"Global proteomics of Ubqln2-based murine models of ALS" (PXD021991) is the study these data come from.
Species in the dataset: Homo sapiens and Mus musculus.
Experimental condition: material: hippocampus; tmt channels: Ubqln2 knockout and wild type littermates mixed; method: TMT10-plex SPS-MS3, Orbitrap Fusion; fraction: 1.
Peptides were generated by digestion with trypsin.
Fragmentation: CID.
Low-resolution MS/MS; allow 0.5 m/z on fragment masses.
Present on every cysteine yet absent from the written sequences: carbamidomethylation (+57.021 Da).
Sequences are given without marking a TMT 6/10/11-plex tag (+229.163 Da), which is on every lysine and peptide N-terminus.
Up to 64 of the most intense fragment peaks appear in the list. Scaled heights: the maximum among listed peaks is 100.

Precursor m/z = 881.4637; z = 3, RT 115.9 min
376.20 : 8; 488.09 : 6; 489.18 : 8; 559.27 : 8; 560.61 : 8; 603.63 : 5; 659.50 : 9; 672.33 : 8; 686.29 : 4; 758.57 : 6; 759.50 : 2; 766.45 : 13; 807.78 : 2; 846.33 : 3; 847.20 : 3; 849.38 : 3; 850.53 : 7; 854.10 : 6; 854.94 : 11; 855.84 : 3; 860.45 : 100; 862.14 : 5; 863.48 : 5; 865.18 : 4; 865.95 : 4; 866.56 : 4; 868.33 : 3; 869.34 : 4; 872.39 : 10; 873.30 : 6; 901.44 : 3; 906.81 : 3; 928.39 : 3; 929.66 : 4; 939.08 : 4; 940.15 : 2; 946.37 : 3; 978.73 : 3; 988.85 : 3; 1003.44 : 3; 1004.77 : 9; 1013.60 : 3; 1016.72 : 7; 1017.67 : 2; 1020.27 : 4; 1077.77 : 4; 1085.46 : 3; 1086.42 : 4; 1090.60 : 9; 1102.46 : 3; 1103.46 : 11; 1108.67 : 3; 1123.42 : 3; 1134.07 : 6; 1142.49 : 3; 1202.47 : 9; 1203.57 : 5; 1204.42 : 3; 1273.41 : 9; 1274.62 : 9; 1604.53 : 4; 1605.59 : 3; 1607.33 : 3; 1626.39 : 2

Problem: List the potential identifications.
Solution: YCSM[Oxidation]LIEEGGLQHLYNIK (confidence 99%)

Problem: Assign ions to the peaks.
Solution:
y1	376.20
y2	489.18
y10^2+	686.29
y4	766.45
y13^2+ or a5	872.39
b14^2+	939.08
b6	1013.60
y6	1016.72
y6 13C	1017.67
b16^2+	1077.77
b17^2+	1134.07
b7	1142.49